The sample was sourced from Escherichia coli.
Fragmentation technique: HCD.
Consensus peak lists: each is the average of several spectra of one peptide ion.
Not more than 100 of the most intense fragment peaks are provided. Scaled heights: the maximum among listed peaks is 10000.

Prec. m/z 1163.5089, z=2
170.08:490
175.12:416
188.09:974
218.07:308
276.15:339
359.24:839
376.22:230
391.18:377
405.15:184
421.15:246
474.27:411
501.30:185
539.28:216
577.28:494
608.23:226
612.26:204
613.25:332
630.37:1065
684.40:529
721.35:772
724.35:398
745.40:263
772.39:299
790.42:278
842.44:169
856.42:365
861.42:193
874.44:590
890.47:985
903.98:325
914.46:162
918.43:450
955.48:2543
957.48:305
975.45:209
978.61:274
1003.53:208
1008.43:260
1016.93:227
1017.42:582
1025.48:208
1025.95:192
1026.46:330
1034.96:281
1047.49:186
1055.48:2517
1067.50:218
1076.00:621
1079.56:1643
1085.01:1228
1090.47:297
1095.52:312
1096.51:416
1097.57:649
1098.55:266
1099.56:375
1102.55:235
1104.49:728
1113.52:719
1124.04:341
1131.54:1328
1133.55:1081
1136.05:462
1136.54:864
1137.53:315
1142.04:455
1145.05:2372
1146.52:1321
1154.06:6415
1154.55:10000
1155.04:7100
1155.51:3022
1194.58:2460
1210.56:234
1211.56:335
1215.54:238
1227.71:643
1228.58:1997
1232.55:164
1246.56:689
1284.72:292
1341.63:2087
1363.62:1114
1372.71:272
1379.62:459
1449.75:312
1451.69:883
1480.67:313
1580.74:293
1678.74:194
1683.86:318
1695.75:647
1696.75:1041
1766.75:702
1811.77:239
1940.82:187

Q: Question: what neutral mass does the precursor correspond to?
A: Neutral mass = 2 × (m/z − 1.00728) = 2325.003 Da.

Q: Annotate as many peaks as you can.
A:
276.15 → y2
391.18 → y3
577.28 → y5
612.26 → b5-18
613.25 → b5-17
724.35 → y6
861.42 → y7
918.43 → y8
1016.93 → b18-18^2+
1017.42 → b18-17^2+
1025.95 → b18^2+
1026.46 → y18-17^2+
1034.96 → y18^2+
1047.49 → y9
1090.47 → b19^2+
1104.49 → y10
1215.54 → y11-17
1232.55 → y11
1379.62 → y12
1480.67 → y13
1678.74 → y15-18
1696.75 → y15
1811.77 → y16
1940.82 → y17

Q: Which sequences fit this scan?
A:
#1 QEKEDSETFQGEGHFSVDEK, probability 99%

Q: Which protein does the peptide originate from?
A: Protein translocase subunit SecA (secA, P10408), residues 249 to 268.

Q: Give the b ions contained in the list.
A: b18 and b19.

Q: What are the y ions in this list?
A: y2, y3, y5, y6, y7, y8, y9, y10, y11, y12, y13, y15, y16, y17 and y18.

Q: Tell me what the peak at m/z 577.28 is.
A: m/z 577.28 is assigned as y5, that is, the last 5 residues (SVDEK), charge 1+.